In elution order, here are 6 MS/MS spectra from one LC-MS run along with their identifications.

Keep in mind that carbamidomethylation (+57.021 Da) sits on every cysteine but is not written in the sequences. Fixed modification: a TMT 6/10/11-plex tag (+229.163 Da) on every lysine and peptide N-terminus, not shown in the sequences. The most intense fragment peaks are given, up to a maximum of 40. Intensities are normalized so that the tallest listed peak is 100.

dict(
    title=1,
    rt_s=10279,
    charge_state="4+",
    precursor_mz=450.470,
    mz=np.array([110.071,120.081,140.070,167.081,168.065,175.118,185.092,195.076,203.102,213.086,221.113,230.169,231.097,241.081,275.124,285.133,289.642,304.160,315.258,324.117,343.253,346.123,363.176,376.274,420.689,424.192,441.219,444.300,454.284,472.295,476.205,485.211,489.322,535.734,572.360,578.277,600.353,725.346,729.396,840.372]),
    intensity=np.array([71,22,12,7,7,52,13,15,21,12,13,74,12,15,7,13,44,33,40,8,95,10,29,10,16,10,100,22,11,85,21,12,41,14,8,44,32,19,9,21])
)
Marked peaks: 110.071 (immonium H) | 120.081 (immonium F) | 175.118 (y1) | 203.102 (int. ET-CO) | 213.086 (int. ET-H2O) | 221.113 (y3^2) | 230.169 (tag ion) | 231.097 (int. ET) | 275.124 (int. HH) | 285.133 (int. FH) | 289.642 (y4^2) | 304.160 (y2) | 315.258 (a1) | 343.253 (b1) | 346.123 (int. TED) | 363.176 (y5^2) | 420.689 (y6^2) | 424.192 (y3-NH3) | 441.219 (y3) | 444.300 (a2) | 454.284 (b2-H2O) | 472.295 (b2) | 476.205 (y7-H2O^2) | 485.211 (y7^2) | 535.734 (y8^2) | 572.360 (a3) | 578.277 (y4) | 600.353 (b3) | 725.346 (y5) | 729.396 (b4) | 840.372 (y6)
Possible identities:
1. LEQETEDFHHER (prob. 99%)
PTMs: only the fixed ones
Chemical formula: C74[13C]4H116N21[15N]O27
Calculated mass: 1797.8485 Da
Intensity explained: 88%
Cleavages seen: 11 of 11
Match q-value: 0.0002
Precursor neutral mass: 1797.851 Da

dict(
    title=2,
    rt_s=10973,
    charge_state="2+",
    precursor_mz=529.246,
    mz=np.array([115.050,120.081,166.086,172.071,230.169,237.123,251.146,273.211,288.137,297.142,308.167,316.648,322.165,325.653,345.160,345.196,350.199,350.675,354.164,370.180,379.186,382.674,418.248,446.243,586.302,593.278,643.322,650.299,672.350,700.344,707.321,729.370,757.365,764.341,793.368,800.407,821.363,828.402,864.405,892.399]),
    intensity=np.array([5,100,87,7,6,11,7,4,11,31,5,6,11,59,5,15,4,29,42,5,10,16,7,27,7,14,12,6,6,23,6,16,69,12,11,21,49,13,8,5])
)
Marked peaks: 115.050 (int. GG) | 120.081 (immonium F) | 166.086 (y1) | 172.071 (int. GGG) | 230.169 (tag ion) | 237.123 (y2) | 345.196 (b1) | 418.248 (a2) | 446.243 (b2) | 586.302 (b4-CH4SO) | 593.278 (b3) | 643.322 (b5-CH4SO) | 650.299 (b4) | 700.344 (b6-CH4SO) | 707.321 (b5) | 757.365 (b7-CH4SO) | 764.341 (b6) | 793.368 (a7) | 821.363 (b7) | 828.402 (b8-CH4SO) | 864.405 (a8) | 892.399 (b8)
Possible identities:
1. DTM[+15.9949]GGGGAF (prob. 99%)
PTMs: oxidation on M3
Chemical formula: C41[13C]4H69N10[15N]O16S
Calculated mass: 1056.4749 Da
Intensity explained: 63%
Cleavages seen: 8 of 8
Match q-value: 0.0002
Precursor neutral mass: 1056.477 Da

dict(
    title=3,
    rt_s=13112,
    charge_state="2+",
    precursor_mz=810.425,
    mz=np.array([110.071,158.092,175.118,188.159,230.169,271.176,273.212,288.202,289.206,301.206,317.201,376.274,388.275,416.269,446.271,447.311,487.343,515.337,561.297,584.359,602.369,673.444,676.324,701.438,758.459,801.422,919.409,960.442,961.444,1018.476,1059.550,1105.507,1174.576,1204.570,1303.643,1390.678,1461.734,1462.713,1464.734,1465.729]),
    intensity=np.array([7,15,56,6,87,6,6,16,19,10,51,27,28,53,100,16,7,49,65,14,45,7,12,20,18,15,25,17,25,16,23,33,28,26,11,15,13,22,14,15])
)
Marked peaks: 158.092 (y1-NH3) | 175.118 (y1) | 230.169 (tag ion) | 271.176 (y2-NH3) | 288.202 (y2) | 289.206 (a1) | 317.201 (b1) | 388.275 (a2) | 416.269 (b2) | 446.271 (y4) | 487.343 (a3) | 515.337 (b3) | 561.297 (y5) | 584.359 (b4-H2O) | 602.369 (b4) | 673.444 (a5) | 676.324 (y6) | 701.438 (b5) | 758.459 (b6) | 801.422 (precursor-H2O^2) | 919.409 (y9) | 1018.476 (y10) | 1059.550 (b9) | 1105.507 (y11) | 1174.576 (b10) | 1204.570 (y12) | 1303.643 (y13)
Possible identities:
1. SVVSVGGEDDASLR (prob. 99%)
PTMs: only the fixed ones
Chemical formula: C64[13C]4H115N18[15N]O26
Calculated mass: 1618.8365 Da
Intensity explained: 81%
Cleavages seen: 11 of 13
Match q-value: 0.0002
Precursor neutral mass: 1618.835 Da

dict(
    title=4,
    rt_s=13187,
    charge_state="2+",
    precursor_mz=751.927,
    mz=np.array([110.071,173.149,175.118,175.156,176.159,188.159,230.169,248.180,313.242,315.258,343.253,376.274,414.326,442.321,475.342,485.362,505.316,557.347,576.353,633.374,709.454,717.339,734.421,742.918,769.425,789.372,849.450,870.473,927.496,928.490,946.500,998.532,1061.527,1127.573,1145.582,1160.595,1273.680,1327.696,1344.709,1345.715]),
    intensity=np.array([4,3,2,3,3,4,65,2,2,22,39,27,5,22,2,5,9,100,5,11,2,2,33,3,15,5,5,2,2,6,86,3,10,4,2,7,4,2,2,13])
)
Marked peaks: 230.169 (tag ion) | 315.258 (a1) | 343.253 (b1) | 376.274 (y1) | 414.326 (a2) | 442.321 (b2) | 505.316 (y2) | 557.347 (b3) | 576.353 (y3) | 633.374 (y4) | 734.421 (y5) | 742.918 (precursor-H2O^2) | 769.425 (b5) | 849.450 (y6) | 870.473 (b6) | 927.496 (b7) | 928.490 (y7-H2O) | 946.500 (y7) | 998.532 (b8) | 1061.527 (y8) | 1127.573 (b9) | 1160.595 (y9)
Possible identities:
1. LVDPDTGAEK (prob. 99%)
PTMs: only the fixed ones
Chemical formula: C60[13C]8H113N13[15N]2O22
Calculated mass: 1501.8394 Da
Intensity explained: 88%
Cleavages seen: 9 of 9
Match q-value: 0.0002
Precursor neutral mass: 1501.839 Da

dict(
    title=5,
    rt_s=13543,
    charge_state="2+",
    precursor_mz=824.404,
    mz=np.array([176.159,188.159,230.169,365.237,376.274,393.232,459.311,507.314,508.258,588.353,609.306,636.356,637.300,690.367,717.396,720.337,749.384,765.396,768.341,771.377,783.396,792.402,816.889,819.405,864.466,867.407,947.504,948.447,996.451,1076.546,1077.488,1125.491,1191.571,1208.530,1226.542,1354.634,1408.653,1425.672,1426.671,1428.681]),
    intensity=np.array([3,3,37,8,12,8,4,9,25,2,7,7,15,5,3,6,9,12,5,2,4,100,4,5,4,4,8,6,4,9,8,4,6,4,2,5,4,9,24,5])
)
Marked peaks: 230.169 (tag ion) | 365.237 (a1) | 376.274 (y1) | 393.232 (b1) | 507.314 (y2) | 508.258 (b2) | 609.306 (a3) | 636.356 (y3) | 637.300 (b3) | 720.337 (b4-CH4SO) | 765.396 (y4) | 792.402 (precursor-CH4SO^2) | 819.405 (b5-CH4SO) | 864.466 (y5) | 947.504 (y6-CH4SO) | 948.447 (b6-CH4SO) | 1076.546 (y7-CH4SO) | 1077.488 (b7-CH4SO) | 1191.571 (y8-CH4SO) | 1208.530 (b8-CH4SO)
Possible identities:
1. YDEM[+15.9949]VEEMK (prob. 90%)
2. YDEMVEEM[+15.9949]K (prob. 5%)
PTMs: oxidation on M4
Chemical formula: C65[13C]8H116N12[15N]2O24S2
Calculated mass: 1646.7937 Da
Intensity explained: 73%
Cleavages seen: 8 of 8
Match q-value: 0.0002
Precursor neutral mass: 1646.793 Da

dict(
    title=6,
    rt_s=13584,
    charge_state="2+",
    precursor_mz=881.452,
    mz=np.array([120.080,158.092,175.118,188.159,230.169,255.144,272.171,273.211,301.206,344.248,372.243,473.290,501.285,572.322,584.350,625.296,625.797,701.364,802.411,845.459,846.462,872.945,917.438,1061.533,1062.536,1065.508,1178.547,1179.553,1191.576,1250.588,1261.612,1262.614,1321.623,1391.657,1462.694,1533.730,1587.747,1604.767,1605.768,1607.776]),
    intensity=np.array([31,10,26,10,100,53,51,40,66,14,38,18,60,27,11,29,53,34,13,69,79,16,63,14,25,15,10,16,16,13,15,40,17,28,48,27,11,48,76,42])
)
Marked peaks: 120.080 (immonium F) | 158.092 (y1-NH3) | 175.118 (y1) | 230.169 (tag ion) | 255.144 (y2-NH3) | 272.171 (y2) | 273.211 (a1) | 301.206 (b1) | 344.248 (a2) | 372.243 (b2) | 473.290 (a3) | 501.285 (b3) | 572.322 (b4) | 584.350 (y6) | 701.364 (b5) | 802.411 (b6) | 845.459 (y8) | 917.438 (b7) | 1061.533 (y10) | 1178.547 (b9) | 1261.612 (y12) | 1391.657 (b12)
Possible identities:
1. AAEAETDFNAAAVPR (prob. 99%)
PTMs: only the fixed ones
Chemical formula: C73[13C]4H121N20[15N]O26
Calculated mass: 1760.8896 Da
Intensity explained: 58%
Cleavages seen: 11 of 14
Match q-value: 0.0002
Precursor neutral mass: 1760.889 Da

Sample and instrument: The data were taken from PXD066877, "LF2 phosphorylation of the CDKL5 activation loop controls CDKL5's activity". The sample was sourced from Chlamydomonas reinhardtii. Recorded for this sample: method: TMT 6-plex, Q Exactive Plus. Peptides were generated by digestion with trypsin. Fragmentation method: HCD.